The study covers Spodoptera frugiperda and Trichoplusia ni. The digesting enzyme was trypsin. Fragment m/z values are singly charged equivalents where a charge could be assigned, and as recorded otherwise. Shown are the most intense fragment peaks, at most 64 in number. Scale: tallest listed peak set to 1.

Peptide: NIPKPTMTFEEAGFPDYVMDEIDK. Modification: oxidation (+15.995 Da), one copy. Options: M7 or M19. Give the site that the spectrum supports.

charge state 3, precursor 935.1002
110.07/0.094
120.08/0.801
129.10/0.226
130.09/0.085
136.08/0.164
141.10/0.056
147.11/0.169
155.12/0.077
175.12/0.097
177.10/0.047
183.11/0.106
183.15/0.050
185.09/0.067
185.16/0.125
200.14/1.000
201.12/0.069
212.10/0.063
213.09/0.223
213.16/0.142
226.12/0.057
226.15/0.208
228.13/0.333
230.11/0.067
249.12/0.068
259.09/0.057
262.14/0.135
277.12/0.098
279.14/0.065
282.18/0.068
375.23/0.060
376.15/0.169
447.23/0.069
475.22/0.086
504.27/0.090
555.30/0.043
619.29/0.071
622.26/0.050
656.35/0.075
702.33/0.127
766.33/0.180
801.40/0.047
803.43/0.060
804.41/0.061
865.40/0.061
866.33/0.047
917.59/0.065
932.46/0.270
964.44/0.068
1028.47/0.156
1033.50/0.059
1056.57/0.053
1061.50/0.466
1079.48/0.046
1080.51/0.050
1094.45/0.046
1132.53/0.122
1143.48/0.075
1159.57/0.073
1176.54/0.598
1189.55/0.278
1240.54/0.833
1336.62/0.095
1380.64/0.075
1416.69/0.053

So it is M19: NIPKPTMTFEEAGFPDYVM[+15.9949]DEIDK. ion(s): y6 at 766.33, y8 at 1028.47 and y10 at 1240.54 | fits: M19 | does not fit: M7.

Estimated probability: 99%
Interpreted peaks: {"200.14": "a2", "1240.54": "y10", "120.08": "immonium F", "1176.54": "y10-CH4SO", "228.13": "b2", "129.10": "y1-H2O", "213.09": "internal-PD", "226.15": "internal-PK", "766.33": "y6", "147.11": "y1", "376.15": "internal-PDY", "136.08": "immonium Y", "1028.47": "y8", "262.14": "y2", "702.33": "y6-CH4SO", "277.12": "internal-FE", "1336.62": "y23-NH3++", "504.27": "y4", "475.22": "internal-PDYV", "130.09": "y1-NH3", "1143.48": "y9", "1380.64": "y12-CH4SO", "1159.57": "b10", "619.29": "y5", "249.12": "internal-TF", "185.09": "internal-PD-CO", "865.40": "y7", "375.23": "y3", "259.09": "internal-EE", "1416.69": "b13", "801.40": "y7-CH4SO", "1079.48": "y9-CH4SO", "555.30": "internal-PKPTM"}